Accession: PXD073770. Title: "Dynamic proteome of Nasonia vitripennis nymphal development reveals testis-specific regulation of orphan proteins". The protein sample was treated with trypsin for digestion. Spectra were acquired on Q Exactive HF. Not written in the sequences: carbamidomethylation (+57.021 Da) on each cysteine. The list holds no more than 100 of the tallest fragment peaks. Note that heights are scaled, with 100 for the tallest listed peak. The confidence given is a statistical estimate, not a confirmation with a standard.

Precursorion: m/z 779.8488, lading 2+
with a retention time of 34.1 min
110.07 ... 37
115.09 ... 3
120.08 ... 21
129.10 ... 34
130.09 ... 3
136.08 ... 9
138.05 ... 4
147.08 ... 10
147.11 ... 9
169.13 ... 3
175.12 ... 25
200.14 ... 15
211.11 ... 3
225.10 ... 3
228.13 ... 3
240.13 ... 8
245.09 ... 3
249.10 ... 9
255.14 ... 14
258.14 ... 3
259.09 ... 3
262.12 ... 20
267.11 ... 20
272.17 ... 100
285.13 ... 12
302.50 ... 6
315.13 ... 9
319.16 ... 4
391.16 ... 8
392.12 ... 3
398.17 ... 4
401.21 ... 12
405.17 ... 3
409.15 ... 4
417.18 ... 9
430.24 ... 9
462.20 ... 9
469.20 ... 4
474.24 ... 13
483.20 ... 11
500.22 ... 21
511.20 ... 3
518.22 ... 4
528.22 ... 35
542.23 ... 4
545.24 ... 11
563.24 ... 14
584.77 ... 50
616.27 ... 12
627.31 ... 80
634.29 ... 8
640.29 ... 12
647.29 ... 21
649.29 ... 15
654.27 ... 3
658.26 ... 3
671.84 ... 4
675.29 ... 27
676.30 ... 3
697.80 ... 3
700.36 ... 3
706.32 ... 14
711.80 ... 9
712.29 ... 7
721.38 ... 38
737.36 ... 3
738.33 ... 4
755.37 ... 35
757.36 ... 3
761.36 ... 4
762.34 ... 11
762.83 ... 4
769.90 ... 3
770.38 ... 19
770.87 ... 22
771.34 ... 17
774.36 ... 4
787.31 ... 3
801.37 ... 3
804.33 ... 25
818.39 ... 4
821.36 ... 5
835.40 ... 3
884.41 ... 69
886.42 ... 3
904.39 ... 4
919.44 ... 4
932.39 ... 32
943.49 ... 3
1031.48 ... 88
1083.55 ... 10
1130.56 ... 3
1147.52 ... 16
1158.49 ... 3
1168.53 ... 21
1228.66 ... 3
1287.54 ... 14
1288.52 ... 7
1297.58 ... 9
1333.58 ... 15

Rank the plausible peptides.
FNEHFEQPEEPR, 99%

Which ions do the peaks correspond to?
175.12 [y(1)], 272.17 [y(2)], 401.21 [y(3)], 627.31 [y(5)], 755.37 [y(6)], 884.41 [y(7)], 1031.48 [y(8)], 1168.53 [y(9)], 584.77 [y(9)++], 1297.58 [y(10)], 649.29 [y(10)++], 706.32 [y(11)++], 262.12 [b(2)], 391.16 [b(3)], 528.22 [b(4)], 675.29 [b(5)], 804.33 [b(6)], 932.39 [b(7)], 1158.49 [b(9)], 255.14 [y(2)-NH3], 737.36 [y(6)-H2O], 738.33 [y(6)-NH3], 640.29 [y(10)-H2O++], 697.80 [y(11)-NH3++], 245.09 [b(2)-NH3], 511.20 [b(4)-NH3], 658.26 [b(5)-NH3], 500.22 [a(4)], 647.29 [a(5)], 904.39 [a(7)], 771.34 [p-NH3++], 249.10 [int. EH-H2O], 259.09 [int. EE], 267.11 [int. EH], 285.13 [int. HF], 110.07 [H immonium], 120.08 [F immonium]

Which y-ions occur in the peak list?
y1, y2, y3, y5, y6, y7, y8, y9, y10 and y11.

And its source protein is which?
PPM-type phosphatase domain-containing protein (A0A7M7G8C3), residues 743 to 754.